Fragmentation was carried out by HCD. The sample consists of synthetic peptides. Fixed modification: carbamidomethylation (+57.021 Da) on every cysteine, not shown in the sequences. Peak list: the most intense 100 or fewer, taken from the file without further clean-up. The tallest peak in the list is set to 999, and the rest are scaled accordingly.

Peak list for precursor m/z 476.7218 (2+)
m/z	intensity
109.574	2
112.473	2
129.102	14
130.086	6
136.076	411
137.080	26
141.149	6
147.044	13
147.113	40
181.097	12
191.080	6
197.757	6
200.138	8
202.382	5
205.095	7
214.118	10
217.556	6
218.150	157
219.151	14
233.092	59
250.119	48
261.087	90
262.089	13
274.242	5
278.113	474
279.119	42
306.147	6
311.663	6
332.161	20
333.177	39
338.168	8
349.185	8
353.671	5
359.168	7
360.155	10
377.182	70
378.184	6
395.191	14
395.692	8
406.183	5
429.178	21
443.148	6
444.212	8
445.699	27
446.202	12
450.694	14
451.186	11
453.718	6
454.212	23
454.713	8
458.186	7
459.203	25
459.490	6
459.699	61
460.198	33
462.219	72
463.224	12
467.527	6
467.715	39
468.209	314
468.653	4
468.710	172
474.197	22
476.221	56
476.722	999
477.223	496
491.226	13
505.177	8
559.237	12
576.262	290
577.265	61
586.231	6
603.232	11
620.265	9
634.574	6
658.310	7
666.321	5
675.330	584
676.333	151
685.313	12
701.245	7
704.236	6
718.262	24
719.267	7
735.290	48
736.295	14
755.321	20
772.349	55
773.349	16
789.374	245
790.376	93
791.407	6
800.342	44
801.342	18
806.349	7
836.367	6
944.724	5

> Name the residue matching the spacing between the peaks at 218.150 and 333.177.
A difference of 115.027 is observed; it matches aspartate (D), residue mass 115.027.

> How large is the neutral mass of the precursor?
First m/z − 1.00728, then × 2: 951.429 Da.

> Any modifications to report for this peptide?
No, nothing to report.

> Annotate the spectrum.
129.102 (y1-H2O); 130.086 (y1-NH3); 136.076 (imm Y); 137.080 (imm Y 13C); 147.113 (y1); 200.138 (y2-H2O); 214.118 (int NV); 218.150 (y2); 219.151 (y2 13C); 250.119 (a2); 261.087 (b2-NH3); 262.089 (b2-NH3 13C); 278.113 (b2); 279.119 (b2 13C); 333.177 (y3); 338.168 (y6²⁺); 349.185 (a3); 359.168 (b3-H2O); 360.155 (b3-NH3); 377.182 (b3); 378.184 (b3 13C); 395.191 (y7²⁺); 395.692 (y7²⁺ 13C); 444.212 (y4-H2O); 458.186 (int VNED); 462.219 (y4); 463.224 (y4 13C); 467.715 (parent-H2O²⁺); 468.209 (parent-NH3²⁺); 468.710 (parent-NH3²⁺ 13C); 474.197 (b4-NH3); 476.722 (parent²⁺); 477.223 (parent²⁺ 13C); 491.226 (b4); 559.237 (y5-NH3); 576.262 (y5); 577.265 (y5 13C); 620.265 (b5); 675.330 (y6); 676.333 (y6 13C); 718.262 (b6-NH3); 719.267 (b6-NH3 13C); 735.290 (b6); 736.295 (b6 13C); 772.349 (y7-NH3); 773.349 (y7-NH3 13C); 789.374 (y7); 790.376 (y7 13C)

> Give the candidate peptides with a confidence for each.
YNVNEDAK (0.99)

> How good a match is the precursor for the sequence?
The calculated m/z equals 476.7222; accordingly, the error equals -0.8 ppm.